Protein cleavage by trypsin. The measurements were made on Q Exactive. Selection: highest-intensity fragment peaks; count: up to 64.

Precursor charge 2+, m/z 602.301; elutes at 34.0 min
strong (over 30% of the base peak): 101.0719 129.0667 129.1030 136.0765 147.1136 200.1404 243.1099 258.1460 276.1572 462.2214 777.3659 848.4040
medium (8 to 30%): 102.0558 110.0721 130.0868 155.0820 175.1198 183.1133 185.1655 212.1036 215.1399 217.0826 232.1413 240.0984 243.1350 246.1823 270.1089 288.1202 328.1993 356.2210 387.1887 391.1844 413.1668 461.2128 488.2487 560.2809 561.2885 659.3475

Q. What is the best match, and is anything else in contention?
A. GANIASEVADEK (very strong, 99%)

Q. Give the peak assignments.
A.
ion	m/z
a2	101.0719
immonium E	102.0558
b2	129.0667
y1-H2O	129.1030
y1-NH3	130.0868
y1	147.1136
int SE	217.0826
b3	243.1099
y2-H2O	258.1460
int ASE-H2O	270.1089
y2	276.1572
int ASE	288.1202
int ASEV	387.1887
y3	391.1844
y4	462.2214
y5	561.2885
y7	777.3659
y8	848.4040

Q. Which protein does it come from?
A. Glycerol-3-phosphate dehydrogenase [NAD(+)] (GPD1, A0A3Q2HV72), residues 149 to 160.

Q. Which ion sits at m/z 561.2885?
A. The peak at m/z 561.2885 comes from y5, that is, the last 5 residues (VADEK), charge 1+.